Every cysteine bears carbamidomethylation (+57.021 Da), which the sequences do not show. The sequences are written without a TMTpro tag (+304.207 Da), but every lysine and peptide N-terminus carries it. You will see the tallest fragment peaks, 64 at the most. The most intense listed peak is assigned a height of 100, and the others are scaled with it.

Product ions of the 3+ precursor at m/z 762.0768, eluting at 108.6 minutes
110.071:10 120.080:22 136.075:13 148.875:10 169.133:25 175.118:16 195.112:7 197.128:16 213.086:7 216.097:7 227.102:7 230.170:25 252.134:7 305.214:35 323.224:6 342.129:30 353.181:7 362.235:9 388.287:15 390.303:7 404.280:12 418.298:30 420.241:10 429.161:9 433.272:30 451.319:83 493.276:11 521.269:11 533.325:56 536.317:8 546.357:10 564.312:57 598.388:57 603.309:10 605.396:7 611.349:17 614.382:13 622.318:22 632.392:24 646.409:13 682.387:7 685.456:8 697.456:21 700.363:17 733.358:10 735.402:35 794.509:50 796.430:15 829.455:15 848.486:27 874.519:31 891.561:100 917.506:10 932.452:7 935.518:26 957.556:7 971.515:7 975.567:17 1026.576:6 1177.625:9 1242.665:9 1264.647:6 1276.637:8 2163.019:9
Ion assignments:
  451.319 y1
  611.349 y2
  682.387 y3
  796.430 y4
  362.235 b1
  493.276 b2
  622.318 b3
  735.402 b4
  848.486 b5
  935.518 b6
  1276.637 b9
  917.506 b6-H2O
  342.129 int PED
  429.161 int SPED
  305.214 tag ion
Sequence: GMELLSPEDLVNACK
Confidence: 99%
Modifications: only the fixed ones | Elemental formula: C86[13C]14H168N20[15N]4O31S2 | Monoisotopic mass: 2283.2100 Da | Precursor error: -0.6 ppm | Protein match: Vacuolar protein-sorting-associated protein 36 (Vps36, Q91XD6) | Protein's organism: Mus musculus | Neutral mass: 2283.209 Da
Probably mixed in: LDLDLTSDSQPPVFK (3+), giving b2 533.325, y2 598.388, b3 646.409, y3 697.456, y4 794.509, b5 874.519, y5 891.561, b6 975.567, b8 1177.625

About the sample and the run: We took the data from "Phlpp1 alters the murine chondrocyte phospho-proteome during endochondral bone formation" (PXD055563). The sample originates from Mus musculus. Recorded for this sample: material: chondrocytes; extract: total protein (unenriched); fraction: 05. Protease: trypsin. Measurements were performed with Orbitrap Fusion Lumos as the instrument.